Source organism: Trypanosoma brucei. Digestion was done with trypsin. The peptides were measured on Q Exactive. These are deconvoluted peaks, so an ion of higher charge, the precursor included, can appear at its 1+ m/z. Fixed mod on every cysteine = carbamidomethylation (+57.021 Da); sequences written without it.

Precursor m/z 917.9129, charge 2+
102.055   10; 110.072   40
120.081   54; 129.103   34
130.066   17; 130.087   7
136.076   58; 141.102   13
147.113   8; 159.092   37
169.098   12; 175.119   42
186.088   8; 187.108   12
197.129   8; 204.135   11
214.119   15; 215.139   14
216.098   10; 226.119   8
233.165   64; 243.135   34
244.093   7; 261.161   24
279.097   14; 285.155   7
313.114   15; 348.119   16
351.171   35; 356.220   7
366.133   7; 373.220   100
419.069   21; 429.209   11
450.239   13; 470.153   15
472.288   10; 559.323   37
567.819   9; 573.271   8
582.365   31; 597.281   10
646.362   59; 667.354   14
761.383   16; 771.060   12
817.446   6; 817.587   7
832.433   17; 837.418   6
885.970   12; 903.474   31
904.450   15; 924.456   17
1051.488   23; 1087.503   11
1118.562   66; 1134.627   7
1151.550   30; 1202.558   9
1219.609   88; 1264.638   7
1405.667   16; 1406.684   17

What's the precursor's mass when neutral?
1833.811 Da = 2 × (m/z − 1.00728).

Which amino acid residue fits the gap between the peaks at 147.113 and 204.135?
Gap of 57.022 observed, consistent with residue mass 57.021 for glycine (G).

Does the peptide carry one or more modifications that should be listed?
Yes (oxidation on M13).

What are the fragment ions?
233.165 a2
646.362 y6
136.076 imm. Y
120.081 imm. F
351.171 y3
129.103 y1-H2O
582.365 y6-CH4SO
261.161 b2
924.456 y8
761.383 y7
450.239 y4
187.108 y2-NH3
204.135 y2
102.055 imm. E
147.113 y1
130.087 y1-NH3

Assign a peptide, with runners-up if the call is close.
- FIEENDYYDPVVM[Oxidation]GK (confidence 99%)

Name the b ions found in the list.
b2.

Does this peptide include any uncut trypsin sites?
Missed cleavages: none.

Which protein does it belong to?
Clathrin heavy chain (Tb10.70.0830, Q38B01), residues 908 to 922.